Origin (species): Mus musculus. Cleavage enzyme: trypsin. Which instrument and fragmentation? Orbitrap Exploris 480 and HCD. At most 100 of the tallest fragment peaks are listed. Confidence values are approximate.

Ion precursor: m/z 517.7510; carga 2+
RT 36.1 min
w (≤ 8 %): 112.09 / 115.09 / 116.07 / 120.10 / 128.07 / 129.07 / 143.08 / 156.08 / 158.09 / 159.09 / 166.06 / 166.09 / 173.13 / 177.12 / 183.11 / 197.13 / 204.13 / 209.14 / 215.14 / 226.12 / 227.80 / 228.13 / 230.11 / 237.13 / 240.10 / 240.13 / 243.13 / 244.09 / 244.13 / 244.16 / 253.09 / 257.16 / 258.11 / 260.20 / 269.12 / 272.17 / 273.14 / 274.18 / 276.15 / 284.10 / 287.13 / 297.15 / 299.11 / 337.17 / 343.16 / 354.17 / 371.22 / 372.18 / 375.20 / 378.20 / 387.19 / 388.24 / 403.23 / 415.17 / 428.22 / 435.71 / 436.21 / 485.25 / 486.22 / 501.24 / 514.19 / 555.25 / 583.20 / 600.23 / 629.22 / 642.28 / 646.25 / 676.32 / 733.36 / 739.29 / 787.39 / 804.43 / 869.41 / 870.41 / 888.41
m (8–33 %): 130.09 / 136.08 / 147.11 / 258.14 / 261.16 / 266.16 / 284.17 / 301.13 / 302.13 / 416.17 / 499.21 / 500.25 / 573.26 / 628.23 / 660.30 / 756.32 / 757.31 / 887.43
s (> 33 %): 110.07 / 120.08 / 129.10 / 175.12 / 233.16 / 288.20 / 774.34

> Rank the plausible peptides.
FLNSSSDHK - almost certain

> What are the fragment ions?
147.11 [y1], 284.17 [y2], 486.22 [y4], 573.26 [y5], 287.13 [y5^2], 660.30 [y6], 774.34 [y7], 887.43 [y8], 261.16 [b2], 375.20 [b3], 129.10 [y1-H2O], 130.09 [y1-NH3], 266.16 [y2-H2O], 555.25 [y5-H2O], 642.28 [y6-H2O], 756.32 [y7-H2O], 757.31 [y7-NH3], 869.41 [y8-H2O], 435.71 [y8-NH3^2], 233.16 [a2], 228.13 [internal LN], 253.09 [internal DH], 110.07 [imm(H)], 120.08 [imm(F)]

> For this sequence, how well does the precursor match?
Compared with the calculated m/z (517.7487), the error amounts to +4.4 ppm.

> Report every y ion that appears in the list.
y1, y2, y4, y5, y6, y7 and y8.

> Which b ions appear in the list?
b2 and b3.